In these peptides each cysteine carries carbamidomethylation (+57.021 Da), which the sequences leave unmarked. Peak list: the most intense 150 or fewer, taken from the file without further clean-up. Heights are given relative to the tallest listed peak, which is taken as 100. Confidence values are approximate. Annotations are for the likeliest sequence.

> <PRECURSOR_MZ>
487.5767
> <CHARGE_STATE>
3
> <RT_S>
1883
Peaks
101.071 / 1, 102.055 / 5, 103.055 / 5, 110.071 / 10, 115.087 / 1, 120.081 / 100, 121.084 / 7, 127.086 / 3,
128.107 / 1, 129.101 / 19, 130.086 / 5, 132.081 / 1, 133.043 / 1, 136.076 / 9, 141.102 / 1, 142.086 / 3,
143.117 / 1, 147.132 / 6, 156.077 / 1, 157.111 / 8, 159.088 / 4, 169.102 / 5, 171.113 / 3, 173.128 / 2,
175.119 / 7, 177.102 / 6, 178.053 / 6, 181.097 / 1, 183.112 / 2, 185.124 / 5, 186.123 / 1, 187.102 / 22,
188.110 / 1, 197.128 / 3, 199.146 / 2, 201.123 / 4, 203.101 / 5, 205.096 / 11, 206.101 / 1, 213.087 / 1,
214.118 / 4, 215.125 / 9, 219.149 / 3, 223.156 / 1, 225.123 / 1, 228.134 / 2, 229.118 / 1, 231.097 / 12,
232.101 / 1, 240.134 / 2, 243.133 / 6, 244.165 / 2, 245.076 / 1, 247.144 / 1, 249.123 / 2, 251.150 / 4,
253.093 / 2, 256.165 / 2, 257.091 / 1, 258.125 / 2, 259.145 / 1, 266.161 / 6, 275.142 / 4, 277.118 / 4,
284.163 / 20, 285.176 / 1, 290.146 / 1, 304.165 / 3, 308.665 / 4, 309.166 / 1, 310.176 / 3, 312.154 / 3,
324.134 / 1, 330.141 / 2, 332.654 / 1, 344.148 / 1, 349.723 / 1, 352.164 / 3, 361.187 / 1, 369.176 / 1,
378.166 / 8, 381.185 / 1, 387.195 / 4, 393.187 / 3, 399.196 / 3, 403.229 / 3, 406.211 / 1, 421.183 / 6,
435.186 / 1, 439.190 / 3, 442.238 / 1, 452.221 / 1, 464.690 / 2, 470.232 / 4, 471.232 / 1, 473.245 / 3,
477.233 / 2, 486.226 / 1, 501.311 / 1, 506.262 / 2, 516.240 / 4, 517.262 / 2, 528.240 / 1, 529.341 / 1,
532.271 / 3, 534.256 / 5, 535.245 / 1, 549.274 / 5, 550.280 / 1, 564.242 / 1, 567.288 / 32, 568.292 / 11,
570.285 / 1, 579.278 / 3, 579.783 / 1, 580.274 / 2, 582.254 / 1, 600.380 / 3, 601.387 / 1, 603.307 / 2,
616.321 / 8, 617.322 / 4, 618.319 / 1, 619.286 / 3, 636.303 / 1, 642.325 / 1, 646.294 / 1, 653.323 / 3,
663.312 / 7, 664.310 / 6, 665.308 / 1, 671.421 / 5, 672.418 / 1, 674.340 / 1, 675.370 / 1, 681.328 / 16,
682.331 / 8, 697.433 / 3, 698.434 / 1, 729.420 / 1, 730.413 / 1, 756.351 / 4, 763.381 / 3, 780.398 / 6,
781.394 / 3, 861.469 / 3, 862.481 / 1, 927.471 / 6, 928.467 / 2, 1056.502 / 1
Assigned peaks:
102.055	Imm-E
110.071	Imm-H
120.081	Imm-F
121.084	Imm-F+i
129.101	y1-H2O
130.086	y1-NH3
173.128	internal VT-CO
177.102	a2
183.112	internal VT-H2O
186.123	internal VN-CO
201.123	internal VT
203.101	internal TE-CO
205.096	b2
206.101	b2+i
213.087	internal TE-H2O
214.118	internal VN
219.149	internal FV-CO
231.097	internal TE
232.101	internal TE+i
247.144	internal FV
249.123	internal EF-CO
253.093	internal DH
266.161	y2-H2O
275.142	y5-H2O²⁺
277.118	internal EF
304.165	b3
332.654	y6-NH3²⁺
361.187	internal FVN
378.166	internal TEF
381.185	y3-H2O
387.195	b4-H2O
399.196	y3
421.183	internal PADH
452.221	y4-H2O
470.232	y4
471.232	y4+i
477.233	internal VTEF
506.262	a5
516.240	b5-H2O
534.256	b5
549.274	y5-H2O
550.280	y5-H2O+i
567.288	y5
568.292	y5+i
570.285	y10-H2O²⁺
579.278	y10²⁺
579.783	y10²⁺+i
663.312	b6-H2O
681.328	b6
682.331	b6+i
763.381	y7-NH3
780.398	b7
927.471	y8
928.467	y8+i
1056.502	y9
Possible identities: {"FGVTEFVNPADHK": "99%"}
PTMs: none
Precursor mass error: -0.9 ppm
Share of listed intensity explained: 58%
Cleavages seen: 9 of 12
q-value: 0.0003
Residues the ladder does not order: F1-G2, D11-K13

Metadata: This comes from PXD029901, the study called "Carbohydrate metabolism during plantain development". The sample was taken from Musa AAB Group. The sample: material: fruit pulp; extract: phenol extraction, ammonium acetate precipitation, tryptic digest. The protease here was trypsin. Instrument used: Q Exactive.